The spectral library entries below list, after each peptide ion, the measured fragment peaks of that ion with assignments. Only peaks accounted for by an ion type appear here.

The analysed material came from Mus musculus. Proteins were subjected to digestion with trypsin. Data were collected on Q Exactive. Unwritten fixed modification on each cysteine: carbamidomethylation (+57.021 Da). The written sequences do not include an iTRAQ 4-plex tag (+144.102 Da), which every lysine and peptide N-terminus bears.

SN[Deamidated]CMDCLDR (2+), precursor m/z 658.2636
```text
112.0870 = 7 [R-NH3 immonium],
133.0430 = 8 [C(cam) immonium],
145.1080 = 41 [cleaved tag],
158.0920 = 14 [y1-NH3+],
175.1190 = 100 [y1+],
204.1440 = 7 [a1+],
232.1400 = 23 [b1+],
273.1190 = 8 [y2-NH3+],
290.1460 = 4 [y2+],
347.1680 = 28 [b2+],
389.1490 = 4 [internal DCL],
407.1060 = 11 [internal N[Deamidated]CM],
479.2020 = 4 [a3+],
507.2000 = 11 [b3+],
546.2340 = 6 [y4-NH3+],
563.2600 = 55 [y4+],
638.2410 = 5 [b4+],
678.2870 = 6 [y5+],
753.2670 = 21 [b5+],
809.3290 = 9 [y6+],
913.2970 = 6 [b6+],
952.3350 = 5 [y7-NH3+],
969.3580 = 48 [y7+],
1067.3640 = 6 [y8-NH3+],
1084.3870 = 17 [y8+],
1141.4080 = 4 [b8+]
```
How sure: 99%

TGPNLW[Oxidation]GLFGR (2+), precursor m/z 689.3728
```text
112.0870 = 9 [R-NH3 immonium],
120.0810 = 77 [F immonium],
145.1090 = 100 [cleaved tag],
158.0920 = 26 [y1-NH3+],
159.0920 = 44 [W immonium],
175.1190 = 95 [y1+],
218.1620 = 46 [a1+],
232.1410 = 22 [y2+],
246.1560 = 33 [b1+],
269.1240 = 10 [internal GPN],
325.1870 = 8 [internal PNL],
362.1820 = 19 [y3-NH3+],
379.2080 = 19 [y3+],
486.2770 = 7 [a4+],
492.2920 = 9 [y4+],
514.2750 = 43 [b4+],
549.3140 = 36 [y5+],
599.3650 = 20 [a5+],
627.3630 = 25 [b5+],
680.3680 = 16 [precursor-H2O++],
751.3880 = 34 [y6+],
864.4730 = 18 [y7+],
886.4520 = 19 [b7+],
961.4910 = 7 [y8-NH3+],
978.5150 = 9 [y8+],
1075.5680 = 25 [y9+],
1115.5630 = 8 [y10-NH3+],
1132.5909 = 66 [y10+]
```
How sure: 90%

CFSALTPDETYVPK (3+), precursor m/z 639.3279
```text
120.0810 = 1 [F immonium],
136.0760 = 17 [Y immonium],
145.1080 = 5 [cleaved tag],
185.0920 = 5 [internal PD-CO],
194.6370 = 4 [y2++],
213.0870 = 17 [internal PD],
237.1230 = 4 [internal TY-CO],
245.0770 = 2 [internal DE],
265.1180 = 2 [internal TY],
277.1450 = 3 [a1+],
291.2150 = 23 [y1+],
305.1400 = 9 [b1+],
314.1350 = 3 [internal TPD],
328.1140 = 3 [internal DET-H2O],
342.1290 = 12 [internal PDE],
346.1240 = 2 [internal DET],
370.2570 = 3 [y2-H2O+],
388.2680 = 100 [y2+],
424.2140 = 1 [a2+],
443.1770 = 5 [internal TPDE],
452.2070 = 5 [b2+],
469.3260 = 2 [y3-H2O+],
487.3370 = 10 [y3+],
511.2460 = 2 [a3+],
521.2300 = 8 [b3-H2O+],
539.2410 = 11 [b3+],
582.2830 = 5 [a4+],
592.2680 = 16 [b4-H2O+],
606.2420 = 1 [internal PDETY],
610.2780 = 31 [b4+],
650.4000 = 2 [y4+],
695.3680 = 4 [a5+],
723.3620 = 23 [b5+],
751.4490 = 2 [y5+],
796.4160 = 2 [a6+],
806.4000 = 14 [b6-H2O+],
824.4100 = 10 [b6+],
1036.4900 = 1 [b8+],
1248.5699 = 1 [b10-H2O+]
```
How sure: 99%

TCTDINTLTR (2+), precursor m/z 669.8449
```text
112.0870 = 7 [R-NH3 immonium],
133.0430 = 5 [C(cam) immonium],
145.1080 = 65 [cleaved tag],
158.0920 = 19 [y1-NH3+],
175.1190 = 100 [y1+],
218.1620 = 44 [a1+],
246.1560 = 26 [b1+],
259.1400 = 11 [y2-NH3+],
276.1670 = 7 [y2+],
329.1820 = 7 [internal INT],
377.1130 = 7 [internal CTD],
389.2510 = 6 [y3+],
406.1890 = 8 [b2+],
489.2260 = 6 [b3-H2O+],
490.3010 = 7 [y4+],
587.3140 = 6 [y5-NH3+],
604.2530 = 6 [b4-H2O+],
604.3420 = 11 [y5+],
622.2620 = 59 [b4+],
717.4250 = 68 [y6+],
735.3480 = 16 [b5+],
815.4300 = 5 [y7-NH3+],
832.4510 = 18 [y7+],
932.4270 = 8 [b7-H2O+],
933.5000 = 23 [y8+],
1093.5291 = 48 [y9+]
```
How sure: 99%

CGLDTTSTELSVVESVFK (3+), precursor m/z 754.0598
```text
102.0550 = 15 [E immonium],
120.0810 = 27 [F immonium],
145.1080 = 9 [cleaved tag],
187.1080 = 11 [internal SV],
213.0860 = 12 [internal TE-H2O],
229.1170 = 13 [internal LD],
231.0980 = 11 [internal TE],
291.2150 = 100 [y1+],
438.2830 = 82 [y2+],
537.3520 = 15 [y3+],
590.2730 = 49 [b4+],
624.3830 = 45 [y4+],
673.3100 = 17 [b5-H2O+],
691.3220 = 24 [b5+],
792.3680 = 17 [b6+],
852.4930 = 54 [y6+],
861.3930 = 15 [b7-H2O+],
962.4370 = 23 [b8-H2O+],
980.4480 = 18 [b8+],
1091.4840 = 16 [b9-H2O+],
1109.4880 = 32 [b9+],
1291.5930 = 26 [b11-H2O+]
```
How sure: 99%

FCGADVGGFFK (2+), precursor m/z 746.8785
```text
120.0810 = 41 [F immonium],
133.0430 = 9 [C(cam) immonium],
145.1090 = 72 [cleaved tag],
291.2140 = 100 [y1+],
292.1780 = 15 [b1+],
424.2150 = 8 [a2+],
438.2830 = 31 [y2+],
580.2670 = 10 [b4+],
585.3520 = 9 [y3+],
642.3750 = 8 [y4+],
695.2930 = 22 [b5+],
699.3950 = 18 [y5+],
798.4660 = 16 [y6+],
908.4000 = 9 [b8+],
1201.5800 = 9 [y10+]
```
How sure: 99%